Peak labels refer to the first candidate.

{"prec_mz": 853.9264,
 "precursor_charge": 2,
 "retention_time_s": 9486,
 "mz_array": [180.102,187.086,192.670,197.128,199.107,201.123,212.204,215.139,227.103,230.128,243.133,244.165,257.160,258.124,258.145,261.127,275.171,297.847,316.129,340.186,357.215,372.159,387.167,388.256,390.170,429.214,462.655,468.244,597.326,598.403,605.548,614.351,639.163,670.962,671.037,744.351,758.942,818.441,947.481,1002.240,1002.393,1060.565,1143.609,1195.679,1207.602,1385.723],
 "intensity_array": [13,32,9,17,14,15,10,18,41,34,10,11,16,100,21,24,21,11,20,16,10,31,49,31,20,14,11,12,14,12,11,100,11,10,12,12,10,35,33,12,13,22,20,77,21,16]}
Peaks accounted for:
y2 +QK	275.17
y3 +I	388.26
y5 +PE	614.35
y7 +GF	818.44
y8 +E	947.48
y9 +L	1060.57
y10 +M(ox)	1207.60
b2 +AW	258.12
b3 +E	387.17
y2-H2O	257.16
y2-NH3	258.15
y5-NH3	597.33
y10-CH4SO	1143.61
y12-CH4SO	1385.72
a2	230.13
internal PE-CO	199.11
internal EI-CO	215.14
internal PE	227.10
internal EI	243.13
internal IM(ox)	261.13
internal WE	316.13
internal PEI	340.19
internal EIM(ox)-H2O	372.16
internal EIM(ox)	390.17
internal WEI	429.21
internal PEIQ	468.24
Possible peptides:
#1 AWEIM(ox)LEGFPEIQK: high, 99%
Molecular formula: C79H119N17O23S
Theoretical neutral mass: 1705.8385 Da
Mass error: -0.2 ppm
Matched intensity: 70%
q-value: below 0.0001
Protein: Transcriptional regulator (CT1002, Q8KDP3)
Organism: Chlorobaculum tepidum
Residues the ladder does not order: A1-W2, G8-F9, P10-E11, Q13-K14

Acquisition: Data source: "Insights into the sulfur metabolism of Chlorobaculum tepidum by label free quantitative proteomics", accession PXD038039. The specimen is from Chlorobaculum tepidum TLS. Conditions of this sample: material: whole cell lysate; time: 40 hours post incubation. The digestion used trypsin. Fragmentation mode: HCD.